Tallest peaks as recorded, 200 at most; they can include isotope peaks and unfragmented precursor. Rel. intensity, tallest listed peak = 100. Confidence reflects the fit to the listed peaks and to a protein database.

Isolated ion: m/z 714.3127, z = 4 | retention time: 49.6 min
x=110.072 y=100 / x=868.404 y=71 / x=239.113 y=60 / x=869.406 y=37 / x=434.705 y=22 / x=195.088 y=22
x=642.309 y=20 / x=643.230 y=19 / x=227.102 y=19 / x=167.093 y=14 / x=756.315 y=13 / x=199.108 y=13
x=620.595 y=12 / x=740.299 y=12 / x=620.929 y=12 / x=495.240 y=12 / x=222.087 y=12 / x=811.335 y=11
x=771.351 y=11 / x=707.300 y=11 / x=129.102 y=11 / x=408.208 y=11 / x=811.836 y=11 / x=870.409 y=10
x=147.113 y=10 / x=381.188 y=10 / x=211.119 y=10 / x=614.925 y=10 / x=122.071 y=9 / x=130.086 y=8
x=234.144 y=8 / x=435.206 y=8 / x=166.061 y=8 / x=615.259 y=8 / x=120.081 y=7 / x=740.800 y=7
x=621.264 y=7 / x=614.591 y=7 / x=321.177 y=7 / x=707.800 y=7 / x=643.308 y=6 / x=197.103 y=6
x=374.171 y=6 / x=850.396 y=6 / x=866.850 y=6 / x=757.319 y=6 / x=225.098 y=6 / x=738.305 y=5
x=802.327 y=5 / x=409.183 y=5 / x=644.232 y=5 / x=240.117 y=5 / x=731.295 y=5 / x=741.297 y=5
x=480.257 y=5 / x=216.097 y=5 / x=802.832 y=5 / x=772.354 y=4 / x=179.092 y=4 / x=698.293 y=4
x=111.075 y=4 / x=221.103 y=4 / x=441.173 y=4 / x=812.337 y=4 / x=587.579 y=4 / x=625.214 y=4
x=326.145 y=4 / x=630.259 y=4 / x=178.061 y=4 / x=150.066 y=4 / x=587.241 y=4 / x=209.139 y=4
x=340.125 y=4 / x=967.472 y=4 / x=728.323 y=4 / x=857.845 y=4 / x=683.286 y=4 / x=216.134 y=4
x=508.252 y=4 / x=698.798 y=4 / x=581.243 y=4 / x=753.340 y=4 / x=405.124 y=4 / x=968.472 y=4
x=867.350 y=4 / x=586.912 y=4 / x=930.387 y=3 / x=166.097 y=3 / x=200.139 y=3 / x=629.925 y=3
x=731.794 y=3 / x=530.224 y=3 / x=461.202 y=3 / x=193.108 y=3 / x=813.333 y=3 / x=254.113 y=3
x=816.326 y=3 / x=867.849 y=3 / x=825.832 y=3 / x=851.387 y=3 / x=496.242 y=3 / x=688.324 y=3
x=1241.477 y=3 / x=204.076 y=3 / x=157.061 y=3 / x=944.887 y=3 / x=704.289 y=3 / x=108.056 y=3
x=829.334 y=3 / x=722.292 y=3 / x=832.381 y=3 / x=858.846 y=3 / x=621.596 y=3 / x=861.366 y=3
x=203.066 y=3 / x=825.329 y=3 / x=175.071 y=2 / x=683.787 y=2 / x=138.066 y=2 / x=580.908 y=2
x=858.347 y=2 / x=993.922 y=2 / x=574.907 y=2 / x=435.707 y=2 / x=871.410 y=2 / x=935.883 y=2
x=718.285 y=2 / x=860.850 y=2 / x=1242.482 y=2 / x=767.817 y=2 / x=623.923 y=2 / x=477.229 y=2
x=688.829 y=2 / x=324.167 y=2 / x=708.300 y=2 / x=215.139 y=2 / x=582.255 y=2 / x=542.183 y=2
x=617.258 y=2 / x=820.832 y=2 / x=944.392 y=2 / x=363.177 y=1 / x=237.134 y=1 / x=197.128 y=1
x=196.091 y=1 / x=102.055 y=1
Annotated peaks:
- immonium E, 102.055
- immonium H, 110.072
- immonium H iso1, 111.075
- immonium F, 120.081
- y1-H2O+, 129.102
- y1-NH3+, 130.086
- y1+, 147.113
- int. SS-H2O, 157.061
- int. SS, 175.071
- int. HS-CO, 197.103
- int. VP, 197.128
- int. PE-CO, 199.108
- int. SD, 203.066
- int. HV-CO, 209.139
- a2+, 211.119
- int. LT, 215.139
- int. TN, 216.097
- y2-H2O+, 216.134
- b2-H2O+, 221.103
- int. HS, 225.098
- int. PE, 227.102
- y2+, 234.144
- int. HV, 237.134
- b2+, 239.113
- b2+ iso1, 240.117
- y3+, 321.177
- int. SHV, 324.167
- b3+, 326.145
- int. HSD, 340.125
- int. PEF, 374.171
- int. SDSD, 405.124
- y4+, 408.208
- int. PSSH, 409.183
- y8++, 434.705
- y8++ iso1, 435.206
- y8++ iso2, 435.707
- b4+, 441.173
- int. PEFS, 461.202
- y5-H2O+, 477.229
- y5+, 495.240
- y5+ iso1, 496.242
- int. PSSHV, 508.252
- b6-H2O+, 625.214
- b17+++, 629.925
- b17+++ iso1, 630.259
- y6+, 642.309
- b6+, 643.230
- y6+ iso1, 643.308
- b6+ iso1, 644.232
- y13++, 688.324
- y13++ iso1, 688.829
- a7+, 728.323
- b13-H2O++, 731.295
- b13-H2O++ iso1, 731.794
- b13++, 740.299
- b13++ iso1, 740.800
- b13++ iso2, 741.297
- y7-H2O+, 753.340
- b7+, 756.315
- b7+ iso1, 757.319
- y7+, 771.351
- y7+ iso1, 772.354
- y15++, 829.334
- y8-H2O+, 850.396
- b8-H2O+, 851.387
- b16-H2O++, 866.850
- b16-H2O++ iso1, 867.350
- b16-H2O++ iso2, 867.849
- y8+, 868.404
- y8+ iso1, 869.406
- y8+ iso2, 870.409
- y8+ iso3, 871.410
- b17++, 944.392
- b17++ iso1, 944.887
- y9+, 967.472
- y9+ iso1, 968.472
- b18++, 993.922
Proposed sequence: THSDSDILTNIEDPSSHVPEFSSSSK with a calcium ion in place of two protons (+37.947 Da); the site is not settled, good

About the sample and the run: Source species: Mus musculus. Recorded for this sample: strain: CD1; material: plasma; extract: heparin-bound fraction; health: normal pancreas. Digested with trypsin. Measurements were performed with Q Exactive as the instrument.